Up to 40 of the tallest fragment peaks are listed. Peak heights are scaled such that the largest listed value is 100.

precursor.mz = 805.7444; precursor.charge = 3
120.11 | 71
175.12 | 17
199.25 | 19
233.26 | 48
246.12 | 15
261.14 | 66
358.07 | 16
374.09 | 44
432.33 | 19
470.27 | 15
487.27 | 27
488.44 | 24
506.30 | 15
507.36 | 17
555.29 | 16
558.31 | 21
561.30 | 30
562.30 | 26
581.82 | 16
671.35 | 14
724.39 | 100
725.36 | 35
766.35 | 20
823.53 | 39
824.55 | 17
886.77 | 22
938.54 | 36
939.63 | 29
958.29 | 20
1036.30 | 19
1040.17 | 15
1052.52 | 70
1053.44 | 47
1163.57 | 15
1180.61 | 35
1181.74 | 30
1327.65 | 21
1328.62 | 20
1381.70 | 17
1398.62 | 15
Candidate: LFLIIANTMAFQNDVYEWAR, almost certain, 99%
Modifications: none
Mass error: +0.9 ppm
Protein: Stearoyl-CoA desaturase (SCD, O00767)
Species: Homo sapiens
Annotation:
175.12 → y1
246.12 → y2
432.33 → y3
561.30 → y4
724.39 → y5
823.53 → y6
938.54 → y7
1052.52 → y8
1180.61 → y9
1327.65 → y10
1398.62 → y11
261.14 → b2
374.09 → b3
487.27 → b4
671.35 → b6
886.77 → b8
1163.57 → y9-NH3
1381.70 → y11-NH3
233.26 → a2
120.11 → imm F
725.36 → y5 13C
824.55 → y6 13C
1053.44 → y8 13C
1181.74 → y9 13C
1328.62 → y10 13C

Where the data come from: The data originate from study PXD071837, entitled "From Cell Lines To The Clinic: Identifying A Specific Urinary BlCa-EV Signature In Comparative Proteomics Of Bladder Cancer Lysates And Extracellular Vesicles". The biological source of the sample is Homo sapiens. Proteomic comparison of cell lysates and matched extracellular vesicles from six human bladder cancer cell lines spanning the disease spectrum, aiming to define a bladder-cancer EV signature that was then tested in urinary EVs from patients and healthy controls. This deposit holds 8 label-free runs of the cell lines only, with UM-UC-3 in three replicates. The digest was prepared with trypsin. Instrument = Orbitrap Eclipse; fragmentation = HCD. Fragment m/z values are accurate only to about 0.5.